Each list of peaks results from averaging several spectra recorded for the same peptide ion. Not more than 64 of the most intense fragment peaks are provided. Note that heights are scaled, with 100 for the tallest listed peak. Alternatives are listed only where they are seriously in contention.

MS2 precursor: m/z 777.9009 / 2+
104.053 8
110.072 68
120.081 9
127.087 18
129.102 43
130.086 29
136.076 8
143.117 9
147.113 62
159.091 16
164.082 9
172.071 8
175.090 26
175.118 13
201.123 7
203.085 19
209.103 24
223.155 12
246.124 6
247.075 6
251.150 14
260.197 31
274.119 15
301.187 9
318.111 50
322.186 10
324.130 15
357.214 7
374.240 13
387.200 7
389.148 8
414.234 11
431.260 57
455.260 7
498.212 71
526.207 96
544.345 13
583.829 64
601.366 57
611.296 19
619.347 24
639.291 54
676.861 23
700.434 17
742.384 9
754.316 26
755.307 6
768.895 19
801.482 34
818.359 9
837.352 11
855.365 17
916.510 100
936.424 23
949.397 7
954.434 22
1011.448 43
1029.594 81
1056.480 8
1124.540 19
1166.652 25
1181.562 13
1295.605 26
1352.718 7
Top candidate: AMDAHIDTVGIGNIK
Estimated confidence: 0.99
Monoisotopic mass: 1553.7872 Da | Cleavages seen: 14 of 14 | Protein: Uncharacterized protein YgeY (ygeY, P65807) | Position in protein: 77-91 | Organism: Escherichia coli | Residues whose order the peaks leave open: none
Labelled peaks:
104.053 8 immonium M
110.072 68 immonium H
120.081 9 unassigned
127.087 18 unassigned
129.102 43 y1-H2O
130.086 29 y1-NH3
136.076 8 unassigned
143.117 9 unassigned
147.113 62 y1
159.091 16 unassigned
164.082 9 unassigned
172.071 8 int(GN)
175.090 26 a2
175.118 13 unassigned
201.123 7 int(TV)
203.085 19 b2
209.103 24 int(AH)
223.155 12 int(HI-CO)
246.124 6 unassigned
247.075 6 int(MD)
251.150 14 int(HI)
260.197 31 y2
274.119 15 unassigned
301.187 9 unassigned
318.111 50 b3
322.186 10 int(AHI)
324.130 15 int(DAH)
357.214 7 y3-NH3
374.240 13 y3
387.200 7 unassigned
389.148 8 b4
414.234 11 y4-NH3
431.260 57 y4
455.260 7 unassigned
498.212 71 a5
526.207 96 b5
544.345 13 y5
583.829 64 y11 2+
601.366 57 y6
611.296 19 a6
619.347 24 y12 2+
639.291 54 b6
676.861 23 y13 2+
700.434 17 y7
742.384 9 y14 2+
754.316 26 b7
755.307 6 b7 isotope
768.895 19 p-H2O 2+
801.482 34 y8
818.359 9 unassigned
837.352 11 b8-H2O
855.365 17 b8
916.510 100 y9
936.424 23 b9-H2O
949.397 7 unassigned
954.434 22 b9
1011.448 43 b10
1029.594 81 y10
1056.480 8 unassigned
1124.540 19 b11
1166.652 25 y11
1181.562 13 b12
1295.605 26 b13
1352.718 7 y13

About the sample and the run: The biological material was derived from Escherichia coli. Fragmentation was carried out by HCD.